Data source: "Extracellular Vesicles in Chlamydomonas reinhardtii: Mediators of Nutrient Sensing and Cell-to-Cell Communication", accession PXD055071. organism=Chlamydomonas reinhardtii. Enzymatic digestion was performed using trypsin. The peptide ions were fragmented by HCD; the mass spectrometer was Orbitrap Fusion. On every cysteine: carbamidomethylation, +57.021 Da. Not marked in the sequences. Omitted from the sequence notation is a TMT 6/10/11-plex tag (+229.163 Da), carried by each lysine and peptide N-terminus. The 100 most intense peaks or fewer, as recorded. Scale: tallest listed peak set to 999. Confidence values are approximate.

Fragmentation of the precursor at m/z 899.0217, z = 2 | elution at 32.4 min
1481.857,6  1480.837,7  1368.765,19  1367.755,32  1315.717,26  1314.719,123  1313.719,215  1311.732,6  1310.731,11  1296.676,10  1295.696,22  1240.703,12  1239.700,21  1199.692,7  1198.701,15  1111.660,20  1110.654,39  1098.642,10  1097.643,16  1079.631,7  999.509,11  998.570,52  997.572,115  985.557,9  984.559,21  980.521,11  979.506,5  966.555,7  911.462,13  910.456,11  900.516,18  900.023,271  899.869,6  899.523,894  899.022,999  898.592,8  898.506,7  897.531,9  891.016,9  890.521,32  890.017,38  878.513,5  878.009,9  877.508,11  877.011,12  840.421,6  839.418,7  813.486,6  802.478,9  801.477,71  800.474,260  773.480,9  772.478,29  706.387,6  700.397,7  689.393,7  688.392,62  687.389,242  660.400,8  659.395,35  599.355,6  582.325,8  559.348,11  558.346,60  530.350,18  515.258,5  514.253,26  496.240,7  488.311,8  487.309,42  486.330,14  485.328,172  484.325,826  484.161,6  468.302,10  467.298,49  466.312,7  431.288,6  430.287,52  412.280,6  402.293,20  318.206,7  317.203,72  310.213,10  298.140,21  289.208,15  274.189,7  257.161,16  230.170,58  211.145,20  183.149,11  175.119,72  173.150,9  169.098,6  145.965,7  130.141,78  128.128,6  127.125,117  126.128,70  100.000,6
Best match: SLGAELPSLTDPLVR (very high, 99%)
PTMs: only the fixed ones
Formula: C77[13C]4H138N19[15N]O25
Mass error: +2.3 ppm
Bonds covered: 12 of 14
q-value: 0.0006
Protein: Chitinase (CHLRE_10g458350v5, A0A2K3DBP7)
Residues: 1543-1557
Species: Chlamydomonas reinhardtii
Stretches of unproven order: P7-S8, P12-L13
Interpreted peaks: tag reporter 126.128, tag reporter 127.125, tag reporter 128.128, tag reporter 130.141, y1+ 175.119, int(LP-CO) 183.149, int(LP) 211.145, cleaved tag 230.170, y2-NH3+ 257.161, y2+ 274.189, a1+ 289.208, int(PLV) 310.213, b1+ 317.203, b1+ M+1 318.206, a2+ 402.293, b2-H2O+ 412.280, b2+ 430.287, b2+ M+1 431.288, y4-H2O+ 466.312, y4-NH3+ 467.298, y4-NH3+ M+1 468.302, y4+ 484.325, y4+ M+1 485.328, y4+ M+2 486.330, b3+ 487.309, b3+ M+1 488.311, int(PSLTD) 514.253, int(PSLTD) M+1 515.258, a4+ 530.350, b4+ 558.346, b4+ M+1 559.348, y5-NH3+ 582.325, y5+ 599.355, a5+ 659.395, a5+ M+1 660.400, b5+ 687.389, b5+ M+1 688.392, b5+ M+2 689.393, y6+ 700.397, a6+ 772.478, a6+ M+1 773.480, b6+ 800.474, b6+ M+1 801.477, b6+ M+2 802.478, y7+ 813.486, precursor-H2O++ 890.017, precursor-H2O++ M+1 890.521, precursor-H2O++ M+2 891.016, precursor++ 899.022, precursor++ M+1 899.523, precursor++ M+2 900.023, b8-H2O+ 966.555, b8+ 984.559, b8+ M+1 985.557, y9+ 997.572, y9+ M+1 998.570, b9-H2O+ 1079.631, b9+ 1097.643, b9+ M+1 1098.642, y10+ 1110.654, y10+ M+1 1111.660, b10+ 1198.701, y11+ 1239.700, y11+ M+1 1240.703, b11-H2O+ 1295.696, y12+ 1310.731, y12+ M+1 1311.732, b11+ 1313.719, b11+ M+1 1314.719, b11+ M+2 1315.717, y13+ 1367.755, y13+ M+1 1368.765, y14+ 1480.837